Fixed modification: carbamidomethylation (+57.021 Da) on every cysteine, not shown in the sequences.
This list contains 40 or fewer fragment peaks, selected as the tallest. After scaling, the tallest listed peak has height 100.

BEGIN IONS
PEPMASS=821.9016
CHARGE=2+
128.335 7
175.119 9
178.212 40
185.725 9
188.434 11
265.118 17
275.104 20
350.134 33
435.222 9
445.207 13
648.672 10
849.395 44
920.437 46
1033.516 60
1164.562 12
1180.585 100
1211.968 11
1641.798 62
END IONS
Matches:
  EYGLFLASEEDNKK: 90%
Mods: none
Elemental formula: C73H111N17O26
Mass error: +0.0 ppm
Share of listed intensity explained: 65%
Bond coverage: 5 of 13
Precursor neutral mass: 1641.789 Da
Fragment ions:
849.395,y7
920.437,y8 +A
1033.516,y9 +L
1180.585,y10 +F
350.134,b3 +EYG
275.104,b2-H2O
445.207,b4-H2O
265.118,a2

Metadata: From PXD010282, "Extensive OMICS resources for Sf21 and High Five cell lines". Species listed for the study: Spodoptera frugiperda and Trichoplusia ni. The protease here was trypsin. Processing: isotope clusters collapsed and converted to charge 1; other peaks left as measured.